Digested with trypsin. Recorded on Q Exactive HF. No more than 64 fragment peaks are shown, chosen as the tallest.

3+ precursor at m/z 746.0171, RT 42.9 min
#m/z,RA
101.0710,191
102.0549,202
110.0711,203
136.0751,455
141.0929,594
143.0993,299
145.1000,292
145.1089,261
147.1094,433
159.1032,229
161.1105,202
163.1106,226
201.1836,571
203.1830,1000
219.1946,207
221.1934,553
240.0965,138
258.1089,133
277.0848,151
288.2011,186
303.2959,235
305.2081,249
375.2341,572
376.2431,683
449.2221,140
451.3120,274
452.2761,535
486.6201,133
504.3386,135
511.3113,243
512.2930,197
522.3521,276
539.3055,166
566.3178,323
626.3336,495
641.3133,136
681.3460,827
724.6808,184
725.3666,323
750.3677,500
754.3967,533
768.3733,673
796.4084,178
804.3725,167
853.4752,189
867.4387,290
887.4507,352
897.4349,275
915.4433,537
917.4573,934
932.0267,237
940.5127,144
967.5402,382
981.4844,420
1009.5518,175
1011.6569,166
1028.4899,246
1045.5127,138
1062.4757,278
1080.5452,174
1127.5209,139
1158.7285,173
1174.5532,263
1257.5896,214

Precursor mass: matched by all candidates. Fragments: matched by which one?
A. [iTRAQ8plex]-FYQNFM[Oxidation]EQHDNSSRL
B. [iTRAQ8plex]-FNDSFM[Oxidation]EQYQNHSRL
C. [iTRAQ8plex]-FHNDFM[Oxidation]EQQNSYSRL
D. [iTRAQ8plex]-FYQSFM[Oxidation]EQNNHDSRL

Candidate B: [iTRAQ8plex]-FNDSFM[Oxidation]EQYQNHSRL.

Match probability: 0.99
Interpreted peaks:
- immonium Q, 101.07
- immonium E, 102.05
- immonium H, 110.07
- immonium Y, 136.08
- y2, 288.20
- intact tag, 305.21
- y3, 375.23
- b1, 452.28
- y4, 512.29
- b2, 566.32
- y5, 626.33
- b3, 681.35
- parent-CH4SO+++, 724.68
- b4-H2O, 750.37
- y6, 754.40
- b4, 768.37
- a5, 887.45
- b5-H2O, 897.43
- b5, 915.44
- y7, 917.46
- y8-NH3, 1028.49
- y8, 1045.51
- b6, 1062.48
- b7-CH4SO, 1127.52
- y9, 1174.55
- y10-CH4SO, 1257.59